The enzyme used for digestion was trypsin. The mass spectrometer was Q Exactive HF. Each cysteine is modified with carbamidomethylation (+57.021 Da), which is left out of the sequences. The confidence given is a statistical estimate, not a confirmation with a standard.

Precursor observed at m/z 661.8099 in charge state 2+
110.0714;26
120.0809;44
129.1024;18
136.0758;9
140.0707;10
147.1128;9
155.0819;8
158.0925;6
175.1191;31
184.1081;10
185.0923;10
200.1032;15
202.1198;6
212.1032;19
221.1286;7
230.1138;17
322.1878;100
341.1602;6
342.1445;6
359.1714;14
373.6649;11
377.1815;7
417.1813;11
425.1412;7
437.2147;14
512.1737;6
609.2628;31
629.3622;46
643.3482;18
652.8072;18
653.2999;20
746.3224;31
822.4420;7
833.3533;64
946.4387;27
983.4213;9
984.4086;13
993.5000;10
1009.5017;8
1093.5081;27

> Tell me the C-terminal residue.
It is arginine (R).

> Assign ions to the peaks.
Imm-H 110.0714 | Imm-F 120.0809 | y1-NH3+ 158.0925 | y1+ 175.1191 | a2+ 202.1198 | b2-H2O+ 212.1032 | b2+ 230.1138 | y2+ 322.1878 | b3-H2O+ 359.1714 | y6++ 373.6649 | b3+ 377.1815 | y7++ 417.1813 | int(HGDD) 425.1412 | y3+ 437.2147 | y5+ 609.2628 | parent-H2O++ 652.8072 | parent-NH3++ 653.2999 | y6+ 746.3224 | y7+ 833.3533 | y8+ 946.4387 | b9-H2O+ 983.4213 | b9-NH3+ 984.4086 | y9+ 1093.5081

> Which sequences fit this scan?
QTFLSHGDDFR, confident, 99%

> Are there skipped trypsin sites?
None were missed.

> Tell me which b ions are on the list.
b2 and b3.